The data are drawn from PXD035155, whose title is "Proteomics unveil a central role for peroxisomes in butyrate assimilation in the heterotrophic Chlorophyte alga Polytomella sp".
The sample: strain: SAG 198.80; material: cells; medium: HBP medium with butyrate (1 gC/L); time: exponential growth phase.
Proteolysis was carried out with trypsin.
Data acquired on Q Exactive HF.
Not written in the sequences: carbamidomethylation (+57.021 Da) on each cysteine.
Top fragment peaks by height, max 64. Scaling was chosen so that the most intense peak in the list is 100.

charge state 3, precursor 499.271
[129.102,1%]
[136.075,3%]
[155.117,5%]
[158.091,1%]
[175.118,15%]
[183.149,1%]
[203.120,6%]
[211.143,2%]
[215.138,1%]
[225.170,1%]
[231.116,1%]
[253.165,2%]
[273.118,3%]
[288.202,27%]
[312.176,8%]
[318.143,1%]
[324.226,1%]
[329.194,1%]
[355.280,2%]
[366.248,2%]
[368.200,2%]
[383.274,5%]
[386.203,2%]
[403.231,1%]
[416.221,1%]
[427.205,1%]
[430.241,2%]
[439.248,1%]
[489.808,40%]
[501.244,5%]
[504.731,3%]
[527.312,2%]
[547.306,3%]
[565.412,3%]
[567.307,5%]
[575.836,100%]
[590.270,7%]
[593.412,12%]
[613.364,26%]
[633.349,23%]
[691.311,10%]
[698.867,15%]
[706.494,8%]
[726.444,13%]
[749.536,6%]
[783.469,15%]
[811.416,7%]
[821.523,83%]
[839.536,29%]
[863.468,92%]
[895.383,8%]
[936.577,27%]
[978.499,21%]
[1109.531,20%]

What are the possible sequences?
VMDPNRPGLLDLR (very strong, 99%)

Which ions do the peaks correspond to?
| m/z | ion |
|---|---|
| 575.836 | y10²⁺ |
| 288.202 | y2 |
| 633.349 | y11²⁺ |
| 698.867 | y12²⁺ |
| 175.118 | y1 |
| 783.469 | y7 |
| 203.120 | a2 |
| 527.312 | y9²⁺ |
| 368.200 | internal PNR |
| 386.203 | y3-NH3 |
| 403.231 | y3 |
| 158.091 | y1-NH3 |
| 231.116 | b2 |
Likely interfering peptide: RLIPLLDR (2+), giving b3 383.274, b5 593.412, y5 613.364, b6 706.494, y6 726.444, b7 821.523, y7 839.536